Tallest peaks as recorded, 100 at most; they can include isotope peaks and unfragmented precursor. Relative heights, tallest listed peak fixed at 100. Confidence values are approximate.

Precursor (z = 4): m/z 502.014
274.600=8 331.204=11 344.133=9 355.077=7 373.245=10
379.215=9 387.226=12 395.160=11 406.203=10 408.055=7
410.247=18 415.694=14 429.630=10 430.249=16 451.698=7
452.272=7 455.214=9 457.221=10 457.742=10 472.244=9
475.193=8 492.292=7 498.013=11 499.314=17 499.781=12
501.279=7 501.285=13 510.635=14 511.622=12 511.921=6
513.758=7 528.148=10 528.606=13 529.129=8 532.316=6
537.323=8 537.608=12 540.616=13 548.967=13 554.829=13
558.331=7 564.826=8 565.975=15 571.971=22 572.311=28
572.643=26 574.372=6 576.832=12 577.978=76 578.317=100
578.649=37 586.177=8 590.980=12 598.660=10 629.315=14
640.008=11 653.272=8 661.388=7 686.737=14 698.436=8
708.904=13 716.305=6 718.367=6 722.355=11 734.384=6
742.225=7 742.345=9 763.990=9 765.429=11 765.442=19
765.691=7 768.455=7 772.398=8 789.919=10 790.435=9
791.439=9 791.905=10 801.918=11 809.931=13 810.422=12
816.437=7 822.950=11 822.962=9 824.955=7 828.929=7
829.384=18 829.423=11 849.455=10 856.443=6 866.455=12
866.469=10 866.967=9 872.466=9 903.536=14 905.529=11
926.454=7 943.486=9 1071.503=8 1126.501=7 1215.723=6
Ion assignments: y5 = 574.372; y6 +S = 661.388; y6^2+ = 331.204; y7 +E = 790.435; y8 +I = 903.536; y8^2+ = 452.272; y10^2+ +GI = 537.323; y13^2+ +NWR = 765.429; y13^3+ = 510.635; y14^2+ +D = 822.950; y14^3+ = 548.967; y15^2+ +S = 866.455; y15^3+ = 577.978; y16^3+ +W = 640.008; y15^3+ iso1 = 578.317; y15^3+ iso2 = 578.649; y7 iso1 = 791.439
Interpretation: SWSDNWRGIIESKRASL
Certainty: confident
Also possible: none found
Chemical formula: C88H137N27O27; Theoretical neutral mass: 2004.0177 Da; Intensity explained: 29%; Cleavages seen: 9 of 16; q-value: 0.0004; Protein match: 5'(3')-deoxyribonucleotidase, cytosolic type (Nt5c, Q9JM14); Precursor neutral mass: 2004.027 Da

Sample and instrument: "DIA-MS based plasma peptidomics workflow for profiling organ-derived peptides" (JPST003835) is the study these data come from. The analysed material came from Mus musculus. Sample details: material: liver; extract: endogenous peptide extract. Peptides analyzed as is, no protease digest. The peptides were measured on timsTOF HT.